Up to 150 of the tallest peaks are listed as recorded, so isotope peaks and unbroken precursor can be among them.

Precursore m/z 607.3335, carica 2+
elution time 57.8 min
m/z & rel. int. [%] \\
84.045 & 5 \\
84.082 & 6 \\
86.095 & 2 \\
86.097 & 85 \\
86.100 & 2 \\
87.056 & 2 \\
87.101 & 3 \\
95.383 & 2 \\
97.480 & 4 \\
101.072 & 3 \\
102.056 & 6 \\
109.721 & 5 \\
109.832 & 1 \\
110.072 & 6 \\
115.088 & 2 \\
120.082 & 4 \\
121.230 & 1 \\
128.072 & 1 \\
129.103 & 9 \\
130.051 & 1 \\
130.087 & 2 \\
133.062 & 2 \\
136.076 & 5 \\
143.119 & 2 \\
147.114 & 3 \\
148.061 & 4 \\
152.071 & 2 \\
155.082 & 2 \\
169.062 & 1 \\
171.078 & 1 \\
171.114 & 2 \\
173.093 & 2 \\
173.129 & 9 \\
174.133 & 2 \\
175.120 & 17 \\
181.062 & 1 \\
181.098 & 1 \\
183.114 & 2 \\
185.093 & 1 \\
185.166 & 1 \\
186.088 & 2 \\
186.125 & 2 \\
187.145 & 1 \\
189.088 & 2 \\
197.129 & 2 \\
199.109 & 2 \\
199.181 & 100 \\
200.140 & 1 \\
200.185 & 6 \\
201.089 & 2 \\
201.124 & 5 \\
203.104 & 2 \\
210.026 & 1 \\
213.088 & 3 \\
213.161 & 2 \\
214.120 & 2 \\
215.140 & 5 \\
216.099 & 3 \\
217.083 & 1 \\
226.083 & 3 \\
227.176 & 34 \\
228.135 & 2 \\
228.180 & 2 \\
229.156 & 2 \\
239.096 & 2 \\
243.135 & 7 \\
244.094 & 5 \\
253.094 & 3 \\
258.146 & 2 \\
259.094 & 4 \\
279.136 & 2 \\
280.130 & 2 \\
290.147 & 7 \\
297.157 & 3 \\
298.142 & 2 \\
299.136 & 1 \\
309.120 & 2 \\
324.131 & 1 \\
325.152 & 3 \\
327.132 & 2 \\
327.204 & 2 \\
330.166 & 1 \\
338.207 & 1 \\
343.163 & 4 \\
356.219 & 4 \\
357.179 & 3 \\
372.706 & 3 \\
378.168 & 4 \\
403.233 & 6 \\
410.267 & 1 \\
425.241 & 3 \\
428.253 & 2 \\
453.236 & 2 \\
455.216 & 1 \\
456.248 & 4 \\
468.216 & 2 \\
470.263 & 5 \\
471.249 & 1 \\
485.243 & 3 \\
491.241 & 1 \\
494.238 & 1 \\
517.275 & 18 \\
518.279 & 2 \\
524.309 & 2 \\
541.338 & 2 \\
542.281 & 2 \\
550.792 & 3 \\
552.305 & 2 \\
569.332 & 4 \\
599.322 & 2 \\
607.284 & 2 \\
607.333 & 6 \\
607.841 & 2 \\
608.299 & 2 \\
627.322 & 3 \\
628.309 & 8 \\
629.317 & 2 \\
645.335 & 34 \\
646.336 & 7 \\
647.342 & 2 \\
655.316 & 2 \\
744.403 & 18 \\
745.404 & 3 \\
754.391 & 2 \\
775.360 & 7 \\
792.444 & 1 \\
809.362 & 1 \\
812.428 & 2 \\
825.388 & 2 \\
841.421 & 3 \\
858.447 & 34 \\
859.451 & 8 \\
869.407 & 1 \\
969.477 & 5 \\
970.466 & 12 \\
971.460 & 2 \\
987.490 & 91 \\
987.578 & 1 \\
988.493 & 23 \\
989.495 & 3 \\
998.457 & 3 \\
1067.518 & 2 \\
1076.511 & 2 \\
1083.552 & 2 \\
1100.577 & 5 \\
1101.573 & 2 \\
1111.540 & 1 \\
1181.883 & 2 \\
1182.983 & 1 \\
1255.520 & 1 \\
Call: LIENVQNLDR [confident]
Elemental formula: C51H88N16O18; Theoretical neutral mass: 1212.6463 Da; Share of listed intensity explained: 75%; Bond coverage: 9 of 9; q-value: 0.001; Peptide ends: one end was not made by the enzyme
Ion assignments:
199.181 → a2
987.490 → y8
86.097 → imm. L/I
645.335 → y5
858.447 → y7
227.176 → b2
988.493 → y8 isotope
517.275 → y4
744.403 → y6
175.120 → y1
970.466 → y8-17
859.451 → y7 isotope
628.309 → y5-17
290.147 → y2
243.135 → internal IE
646.336 → y5 isotope
200.185 → a2 isotope
102.056 → imm. E
607.333 → precursor(2+)
403.233 → y3
969.477 → y8-18
470.263 → b4
244.094 → internal EN
84.045 → imm. E-18
215.140 → internal IE-28
1100.577 → y9
356.219 → b3
569.332 → b5
343.163 → internal ENV
456.248 → internal IENV
745.404 → y6 isotope
87.101 → imm. L/I isotope
325.152 → internal ENV-18
216.099 → internal EN-28
101.072 → imm. Q
627.322 → y5-18
357.179 → internal IEN
989.495 → y8 2nd isotope
485.243 → y8-18(2+)
226.083 → internal EN-18
550.792 → y9(2+)
841.421 → y7-17
372.706 → y6(2+)
214.120 → internal NV
453.236 → b4-17
228.135 → internal VQ
228.180 → b2 isotope
87.056 → imm. N
541.338 → a5
542.281 → y9-17(2+)
518.279 → y4 isotope
1101.573 → y9 isotope
552.305 → b5-17
186.125 → internal NV-28
1083.552 → y9-17
647.342 → y5 2nd isotope
629.317 → y5-17 isotope
338.207 → b3-18
200.140 → internal VQ-28

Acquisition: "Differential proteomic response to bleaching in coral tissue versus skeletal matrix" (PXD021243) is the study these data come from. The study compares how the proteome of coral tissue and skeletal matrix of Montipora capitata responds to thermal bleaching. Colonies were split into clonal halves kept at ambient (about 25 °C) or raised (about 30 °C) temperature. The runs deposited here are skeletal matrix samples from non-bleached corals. Recorded for this sample: organism: Montipora capitata; material: skeletal matrix; treatment: non-bleached. The protease here was trypsin. For these measurements the instrument was Q Exactive and fragmentation was done by HCD.